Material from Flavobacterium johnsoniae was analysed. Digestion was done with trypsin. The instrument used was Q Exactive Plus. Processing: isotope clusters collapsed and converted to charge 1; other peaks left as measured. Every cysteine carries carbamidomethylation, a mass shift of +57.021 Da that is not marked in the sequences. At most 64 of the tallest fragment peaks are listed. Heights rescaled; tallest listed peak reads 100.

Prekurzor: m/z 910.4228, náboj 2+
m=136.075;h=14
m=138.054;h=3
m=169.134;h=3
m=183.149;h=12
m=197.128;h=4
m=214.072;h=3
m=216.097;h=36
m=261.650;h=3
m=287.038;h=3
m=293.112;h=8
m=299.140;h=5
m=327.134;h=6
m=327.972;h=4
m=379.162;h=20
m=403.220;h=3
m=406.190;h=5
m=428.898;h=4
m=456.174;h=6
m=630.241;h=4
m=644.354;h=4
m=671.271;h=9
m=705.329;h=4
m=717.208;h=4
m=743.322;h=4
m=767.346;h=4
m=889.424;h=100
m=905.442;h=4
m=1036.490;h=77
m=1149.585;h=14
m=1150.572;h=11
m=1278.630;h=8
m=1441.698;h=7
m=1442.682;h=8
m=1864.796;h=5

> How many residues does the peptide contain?
Peptide length = 15 residues.

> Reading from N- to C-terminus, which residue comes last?
K, that is, lysine.

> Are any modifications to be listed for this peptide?
No, there is none to report.

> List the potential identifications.
TNYYEIFPSSDENLK 0.99

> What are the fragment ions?
889.424 is y_8 | 1036.490 is y_9 | 216.097 is b_2 | 379.162 is b_3 | 1149.585 is y_10 | 136.075 is Y immonium | 671.271 is b_5 | 1278.630 is y_11 | 293.112 is internal YE | 1441.698 is y_12 | 456.174 is internal YYE | 327.134 is internal YY | 299.140 is internal YY-CO | 705.329 is y_6 | 630.241 is internal PSSDEN

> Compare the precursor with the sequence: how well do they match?
The expected m/z is 910.4229, making the error -0.1 ppm.

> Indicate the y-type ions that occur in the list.
y6, y8, y9, y10, y11 and y12.

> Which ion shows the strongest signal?
Peak at m/z 889.424, assigned y_8: the last 8 residues (PSSDENLK), charge 1+.

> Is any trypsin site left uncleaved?
There are none.